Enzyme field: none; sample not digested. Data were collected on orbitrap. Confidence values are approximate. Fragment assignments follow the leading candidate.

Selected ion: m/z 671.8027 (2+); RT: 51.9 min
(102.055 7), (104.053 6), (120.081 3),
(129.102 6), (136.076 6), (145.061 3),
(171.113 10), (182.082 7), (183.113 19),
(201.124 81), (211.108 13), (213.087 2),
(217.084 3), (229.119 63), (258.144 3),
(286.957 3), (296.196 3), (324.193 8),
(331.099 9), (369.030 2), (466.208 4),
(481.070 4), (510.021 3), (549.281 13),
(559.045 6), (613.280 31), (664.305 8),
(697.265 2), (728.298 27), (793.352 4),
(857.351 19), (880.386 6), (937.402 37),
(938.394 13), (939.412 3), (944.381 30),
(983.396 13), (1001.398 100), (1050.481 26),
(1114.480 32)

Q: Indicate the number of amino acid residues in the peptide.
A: 12 residues.

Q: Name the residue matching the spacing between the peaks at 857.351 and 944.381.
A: The residue matching the gap of 87.030 is serine (S), residue mass 87.032.

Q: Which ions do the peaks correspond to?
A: 1001.398 = y9, 201.124 = a2, 229.119 = b2, 937.402 = y9-CH4SO, 1114.480 = y10, 613.280 = y5, 944.381 = y8, 728.298 = y6, 1050.481 = y10-CH4SO, 857.351 = y7, 983.396 = y9-H2O, 211.108 = b2-H2O, 549.281 = y5-CH4SO, 171.113 = IG internal, 324.193 = b3-H2O, 664.305 = y6-CH4SO, 102.055 = a1, 880.386 = y8-CH4SO, 104.053 = imm. M, 793.352 = y7-CH4SO, 466.208 = y4, 120.081 = imm. F, 145.061 = GS internal, 258.144 = IGS internal, 217.084 = SE internal

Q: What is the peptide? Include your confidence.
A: EVIGSEDFRGSM[+15.9949]
Chance of being right: 99%

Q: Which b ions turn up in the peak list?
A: b2.

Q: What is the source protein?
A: SEC14-like protein 1 (SEC14L1, Q92503), residues 673 to 684.

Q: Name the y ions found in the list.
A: y4, y5, y6, y7, y8, y9 and y10.

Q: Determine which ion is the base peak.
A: m/z 1001.398 is y9: the last 9 residues (GSEDFRGSM), charge 1+.